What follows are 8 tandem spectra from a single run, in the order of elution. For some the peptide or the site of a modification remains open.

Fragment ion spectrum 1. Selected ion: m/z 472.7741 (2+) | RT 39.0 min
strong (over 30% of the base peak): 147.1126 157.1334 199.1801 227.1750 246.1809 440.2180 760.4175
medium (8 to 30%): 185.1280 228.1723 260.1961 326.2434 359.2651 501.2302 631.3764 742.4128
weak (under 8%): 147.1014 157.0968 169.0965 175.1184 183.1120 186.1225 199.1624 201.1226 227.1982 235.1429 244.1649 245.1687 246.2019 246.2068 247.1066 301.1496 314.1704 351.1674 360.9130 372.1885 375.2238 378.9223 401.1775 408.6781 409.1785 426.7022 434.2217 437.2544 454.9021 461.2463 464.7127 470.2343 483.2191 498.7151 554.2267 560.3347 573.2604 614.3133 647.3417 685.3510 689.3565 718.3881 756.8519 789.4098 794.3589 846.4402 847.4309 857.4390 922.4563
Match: AIEAK[Carbamidomethyl]DLK
Posterior probability: 70%
Close rivals: ALEKENIK, probability 5%
Measured neutral mass: 943.534 Da
What each peak is (top candidate):
760.4175 y6
157.1334 a2
147.1126 y1
260.1961 y2
185.1280 b2
631.3764 y5
501.2302 internal-EAK[Carbamidomethyl]D
742.4128 y6-H2O
685.3510 b6
560.3347 y4
372.1885 internal-AK[Carbamidomethyl]D
375.2238 y3
314.1704 b3
437.2544 y7(2+)

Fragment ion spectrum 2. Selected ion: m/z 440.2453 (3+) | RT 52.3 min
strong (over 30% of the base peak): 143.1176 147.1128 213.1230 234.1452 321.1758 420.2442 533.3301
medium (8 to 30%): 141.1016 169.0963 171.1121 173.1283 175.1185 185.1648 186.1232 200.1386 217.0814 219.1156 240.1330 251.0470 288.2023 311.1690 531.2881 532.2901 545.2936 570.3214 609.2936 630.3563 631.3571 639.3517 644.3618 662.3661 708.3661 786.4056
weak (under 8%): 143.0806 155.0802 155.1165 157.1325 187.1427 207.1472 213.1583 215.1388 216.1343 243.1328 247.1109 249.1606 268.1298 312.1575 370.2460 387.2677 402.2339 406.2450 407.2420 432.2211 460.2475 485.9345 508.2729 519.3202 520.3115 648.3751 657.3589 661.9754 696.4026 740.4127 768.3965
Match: AAK[Carbamidomethyl]IESELVSSK
Posterior probability: 70%
Measured neutral mass: 1317.714 Da
What each peak is:
321.1758 y3
420.2442 y4
533.3301 y5
234.1452 y2
147.1128 y1
644.3618 y6-H2O
570.3214 b5
786.4056 b7
311.1690 b3-NH3
639.3517 b6-H2O
185.1648 internal-LV-CO
662.3661 y6
217.0814 internal-ES
657.3589 b6
215.1388 internal-IE-CO
768.3965 b7-H2O
143.0806 b2
402.2339 y4-H2O
370.2460 internal-AK[Carbamidomethyl]I
243.1328 internal-IE
216.1343 y2-H2O
213.1583 internal-LV

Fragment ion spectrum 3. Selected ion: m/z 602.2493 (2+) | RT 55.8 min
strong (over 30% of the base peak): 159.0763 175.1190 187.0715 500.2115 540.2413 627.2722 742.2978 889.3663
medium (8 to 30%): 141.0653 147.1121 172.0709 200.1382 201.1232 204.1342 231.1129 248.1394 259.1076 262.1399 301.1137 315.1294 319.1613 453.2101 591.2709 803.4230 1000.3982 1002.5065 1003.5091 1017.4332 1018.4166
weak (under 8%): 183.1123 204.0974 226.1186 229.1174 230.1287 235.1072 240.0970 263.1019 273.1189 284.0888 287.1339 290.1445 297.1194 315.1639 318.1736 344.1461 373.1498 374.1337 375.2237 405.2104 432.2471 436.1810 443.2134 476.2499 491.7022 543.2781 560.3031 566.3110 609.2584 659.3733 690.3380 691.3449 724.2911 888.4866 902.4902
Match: GEQFDSSYDR
Posterior probability: 99%
Error: +0.0 ppm; Share of listed intensity explained: 64%; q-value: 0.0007; Measured neutral mass: 1202.484 Da; Stretches of unproven order: G1-E2
What each peak is:
742.2978 y6
889.3663 y7
627.2722 y5
175.1190 y1
187.0715 b2
159.0763 a2
500.2115 y8-H2O(2+)
540.2413 y4
315.1294 b3
1017.4332 y8
1000.3982 y8-NH3
453.2101 y3
290.1445 y2
273.1189 y2-NH3
287.1339 a3
609.2584 y5-H2O
724.2911 y6-H2O
436.1810 y3-NH3
235.1072 internal-FD-CO
263.1019 internal-FD
297.1194 b3-H2O

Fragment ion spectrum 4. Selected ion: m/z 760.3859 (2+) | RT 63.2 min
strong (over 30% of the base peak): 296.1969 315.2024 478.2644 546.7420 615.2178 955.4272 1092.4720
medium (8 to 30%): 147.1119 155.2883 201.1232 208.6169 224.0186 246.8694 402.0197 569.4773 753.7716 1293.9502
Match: VTILHC[Carbamidomethyl]TTDYPAK picked at isotope +1
Posterior probability: 99%
Share of listed intensity explained: 66%; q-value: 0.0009; Measured neutral mass: 1518.757 Da (M+1 peak); Stretches of unproven order: V1-T2, C6-D9, P11-A12
What each peak is:
315.2024 y3
296.1969 b3-H2O
546.7420 y9(2+)
955.4272 y8
1092.4720 y9
478.2644 y4
201.1232 b2
147.1119 y1

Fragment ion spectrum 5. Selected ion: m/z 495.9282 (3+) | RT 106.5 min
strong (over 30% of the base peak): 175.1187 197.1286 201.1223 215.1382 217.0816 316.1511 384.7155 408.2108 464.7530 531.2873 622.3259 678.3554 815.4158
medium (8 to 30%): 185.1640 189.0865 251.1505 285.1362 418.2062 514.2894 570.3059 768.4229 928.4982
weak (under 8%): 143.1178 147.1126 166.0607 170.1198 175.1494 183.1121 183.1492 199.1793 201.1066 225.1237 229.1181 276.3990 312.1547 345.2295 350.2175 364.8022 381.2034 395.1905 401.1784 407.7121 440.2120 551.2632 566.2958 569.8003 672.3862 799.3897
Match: EISEVIHFINER
Posterior probability: 99%
Error: +0.3 ppm; Share of listed intensity explained: 74%; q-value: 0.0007; Measured neutral mass: 1484.763 Da; Stretches of unproven order: E1-I2, S3-E4, N10-E11
What each peak is:
678.3554 y5
815.4158 y6
408.2108 y6(2+)
217.0816 internal-SE
215.1382 a2
622.3259 y10(2+)
531.2873 y4
201.1223 internal-IS
464.7530 y7(2+)
316.1511 internal-SEV
175.1187 y1
928.4982 y7
418.2062 y3
514.2894 y8(2+)
251.1505 internal-IH
189.0865 internal-SE-CO
285.1362 internal-HF
229.1181 internal-EV
312.1547 b3-H2O
225.1237 b2-H2O
350.2175 internal-VIH
569.8003 y9-H2O(2+)
183.1121 internal-IS-H2O
401.1784 y3-NH3

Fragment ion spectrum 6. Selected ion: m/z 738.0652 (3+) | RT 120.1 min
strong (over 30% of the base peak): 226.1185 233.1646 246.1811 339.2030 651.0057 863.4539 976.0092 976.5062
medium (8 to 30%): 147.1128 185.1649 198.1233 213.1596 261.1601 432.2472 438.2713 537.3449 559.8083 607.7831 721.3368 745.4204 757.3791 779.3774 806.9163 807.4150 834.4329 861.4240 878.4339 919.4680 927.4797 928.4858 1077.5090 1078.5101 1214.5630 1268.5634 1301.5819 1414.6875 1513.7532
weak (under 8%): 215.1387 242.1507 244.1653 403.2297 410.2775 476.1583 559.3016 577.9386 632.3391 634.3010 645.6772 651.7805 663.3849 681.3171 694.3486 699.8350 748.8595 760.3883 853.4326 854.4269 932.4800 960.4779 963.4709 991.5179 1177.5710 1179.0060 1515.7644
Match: FIPQLVVLSHNELSSDADVK picked at isotope +1
Posterior probability: 90%
Share of listed intensity explained: 77%; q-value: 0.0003; Measured neutral mass: 2211.174 Da (M+1 peak); Stretches of unproven order: F1-I2, S15-D16, A17-D18
What each peak is:
233.1646 a2
226.1185 internal-PQ
339.2030 internal-IPQ
246.1811 y2
863.4539 y16(2+)
651.0057 y18(3+)
976.5062 y18(2+)+i
976.0092 y18(2+)
147.1128 y1
1301.5819 y12
807.4150 y15(2+)+i
721.3368 y7
438.2713 internal-PQLV
806.9163 y15(2+)
1078.5101 y10+i
1077.5090 y10
198.1233 internal-PQ-CO
261.1601 b2
1513.7532 y14
834.4329 y8
757.3791 y14(2+)
1214.5630 y11
213.1596 internal-LV
1414.6875 y13
607.7831 y11(2+)
927.4797 y17(2+)
185.1649 internal-LV-CO
432.2472 y4
242.1507 internal-QL
634.3010 y6
963.4709 y9
748.8595 y14-NH3(2+)

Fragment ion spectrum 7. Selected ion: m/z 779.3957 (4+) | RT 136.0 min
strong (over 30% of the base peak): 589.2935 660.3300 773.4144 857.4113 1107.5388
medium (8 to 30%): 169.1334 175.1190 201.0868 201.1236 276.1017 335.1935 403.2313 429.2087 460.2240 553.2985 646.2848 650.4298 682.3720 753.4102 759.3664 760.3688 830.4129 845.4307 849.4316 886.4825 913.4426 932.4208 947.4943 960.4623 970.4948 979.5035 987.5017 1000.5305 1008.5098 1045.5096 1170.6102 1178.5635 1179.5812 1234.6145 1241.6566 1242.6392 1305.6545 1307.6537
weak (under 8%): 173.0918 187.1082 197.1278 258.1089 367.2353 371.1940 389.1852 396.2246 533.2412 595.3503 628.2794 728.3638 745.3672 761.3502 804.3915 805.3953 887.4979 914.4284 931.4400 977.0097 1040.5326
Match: LGIPVVAIADTNSDPESVEYAIPGNDDAIR picked at isotope +3
Posterior probability: 60%
Measured neutral mass: 3113.554 Da (M+3 peak)
What each peak is:
857.4113 y8
589.2935 y5
429.2087 y8(2+)
175.1190 y1
970.4948 y9
650.4298 b7
367.2353 internal-GIPV
371.1940 internal-AIAD

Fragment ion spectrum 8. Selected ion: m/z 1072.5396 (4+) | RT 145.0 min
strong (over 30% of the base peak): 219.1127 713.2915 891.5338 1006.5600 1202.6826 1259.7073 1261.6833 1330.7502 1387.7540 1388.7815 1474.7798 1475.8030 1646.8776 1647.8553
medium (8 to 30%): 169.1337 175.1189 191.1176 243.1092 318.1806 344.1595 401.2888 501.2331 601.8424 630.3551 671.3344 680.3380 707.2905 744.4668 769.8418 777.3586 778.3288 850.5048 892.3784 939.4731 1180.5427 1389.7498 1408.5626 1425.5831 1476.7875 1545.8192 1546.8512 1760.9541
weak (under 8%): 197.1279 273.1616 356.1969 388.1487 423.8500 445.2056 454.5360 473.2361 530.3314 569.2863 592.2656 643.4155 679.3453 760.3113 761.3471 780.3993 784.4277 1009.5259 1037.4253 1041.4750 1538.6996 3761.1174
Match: AFVPTYTEDANYQNQLAVTDGNLITASGAGPVDFTLELLR picked at isotope +2
Posterior probability: 80%
Measured neutral mass: 4286.129 Da (M+2 peak)
What each peak is:
1202.6826 y10
1259.7073 y11
219.1127 b2
1387.7540 y13
1474.7798 y14
1646.8776 y16
1006.5600 y8
891.5338 y7
1330.7502 y12
191.1176 a2
601.8424 y10(2+)
1545.8192 y15
744.4668 y6
707.2905 internal-PTYTED
318.1806 b3
175.1189 y1
401.2888 y3
243.1092 internal-QN
169.1337 internal-VP-CO
630.3551 y11(2+)
643.4155 y5
530.3314 y4
388.1487 internal-TDGN
679.3453 b6
780.3993 b7
197.1279 internal-VP
592.2656 internal-PTYTE
356.1969 internal-NQL

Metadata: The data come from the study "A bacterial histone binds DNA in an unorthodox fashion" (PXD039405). Experimental condition: organism: Bdellovibrio bacteriovorus; material: cells; extract: whole cell extract; method: Q Exactive, HCD, 120 min gradient. Enzyme: trypsin. Spectra were acquired by HCD fragmentation.